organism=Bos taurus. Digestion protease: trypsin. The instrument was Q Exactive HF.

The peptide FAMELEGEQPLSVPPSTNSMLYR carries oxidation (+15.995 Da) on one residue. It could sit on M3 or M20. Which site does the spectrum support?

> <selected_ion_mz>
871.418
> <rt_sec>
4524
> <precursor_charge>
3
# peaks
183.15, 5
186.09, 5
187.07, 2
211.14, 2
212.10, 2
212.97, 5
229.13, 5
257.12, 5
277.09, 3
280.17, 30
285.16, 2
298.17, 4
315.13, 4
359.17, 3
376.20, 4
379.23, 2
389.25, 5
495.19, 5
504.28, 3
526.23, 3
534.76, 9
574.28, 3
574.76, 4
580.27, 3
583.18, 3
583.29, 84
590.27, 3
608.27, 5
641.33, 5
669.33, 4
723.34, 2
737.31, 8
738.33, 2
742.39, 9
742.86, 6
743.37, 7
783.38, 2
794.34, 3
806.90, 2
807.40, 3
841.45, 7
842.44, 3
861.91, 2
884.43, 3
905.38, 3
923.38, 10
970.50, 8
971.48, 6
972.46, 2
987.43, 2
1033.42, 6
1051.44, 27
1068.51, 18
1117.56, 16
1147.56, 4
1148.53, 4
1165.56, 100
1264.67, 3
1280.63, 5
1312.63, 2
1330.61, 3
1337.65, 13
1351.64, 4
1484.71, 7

Localization to M3 is in line with y10++ at 583.29, b9 at 1051.44 and y10 at 1165.56; localization to M20 is not. Result: site M3, FAM[Oxidation]ELEGEQPLSVPPSTNSMLYR.

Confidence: high
Marked peaks: int PL-CO at 183.15, int EG at 187.07, int PL at 211.14, int M[Oxidation]E at 277.09, int PLS-H2O at 280.17, int PLS at 298.17, int GEQ at 315.13, b4 at 495.19, y9++ at 534.76, y10-H2O++ at 574.28, a5 at 580.27, y10++ at 583.29, b5-H2O at 590.27, b5 at 608.27, y5 at 669.33, b6 at 737.31, y6 at 783.38, b7 at 794.34, y7 at 884.43, b8-H2O at 905.38, b8 at 923.38, b9-H2O at 1033.42, b9 at 1051.44, y9 at 1068.51, y10-H2O at 1147.56, y10-NH3 at 1148.53, y10 at 1165.56